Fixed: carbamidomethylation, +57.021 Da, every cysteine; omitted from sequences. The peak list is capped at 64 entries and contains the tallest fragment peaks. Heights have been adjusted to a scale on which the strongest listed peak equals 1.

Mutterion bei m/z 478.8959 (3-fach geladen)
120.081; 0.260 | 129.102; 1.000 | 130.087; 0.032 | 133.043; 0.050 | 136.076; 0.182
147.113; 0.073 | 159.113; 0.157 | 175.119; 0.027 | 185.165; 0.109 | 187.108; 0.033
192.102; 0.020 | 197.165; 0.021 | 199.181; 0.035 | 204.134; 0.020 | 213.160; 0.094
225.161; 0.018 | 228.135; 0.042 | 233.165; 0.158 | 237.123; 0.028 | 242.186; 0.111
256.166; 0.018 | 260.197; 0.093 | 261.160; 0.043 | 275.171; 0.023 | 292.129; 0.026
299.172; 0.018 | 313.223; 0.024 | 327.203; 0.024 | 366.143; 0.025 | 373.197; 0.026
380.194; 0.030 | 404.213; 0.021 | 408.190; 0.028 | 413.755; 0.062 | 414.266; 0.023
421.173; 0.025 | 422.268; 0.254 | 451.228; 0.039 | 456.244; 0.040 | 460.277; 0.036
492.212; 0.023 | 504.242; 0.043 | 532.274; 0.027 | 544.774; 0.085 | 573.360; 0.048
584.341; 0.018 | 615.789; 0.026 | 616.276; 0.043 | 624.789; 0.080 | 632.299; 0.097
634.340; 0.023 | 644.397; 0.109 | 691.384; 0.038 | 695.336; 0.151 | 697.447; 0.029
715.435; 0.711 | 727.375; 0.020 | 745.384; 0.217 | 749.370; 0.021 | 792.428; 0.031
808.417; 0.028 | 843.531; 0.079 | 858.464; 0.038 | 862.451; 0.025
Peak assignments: [(175.119, "y1 +R"), (634.340, "y5"), (749.370, "y6 +D"), (862.451, "y7 +L"), (544.774, "y9^2+ +PE"), (624.789, "y10^2+ +C"), (187.108, "b2 +SV"), (615.789, "y10-18^2+"), (616.276, "y10-17^2+"), (159.113, "a2"), (133.043, "imm C(cam)")]
Candidate: SVCPELDKEAMR (good)
Theoretical neutral mass: 1433.6643 Da
Bond coverage: 6 of 11
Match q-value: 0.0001
Protein's organism: Bacteroides intestinalis
Measured neutral mass: 1433.666 Da
Order not shown by the fragments: S1-V2, P4-E5, K8-M11

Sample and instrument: Digestion was done with trypsin. These are HCD spectra acquired on Orbitrap Exploris 480.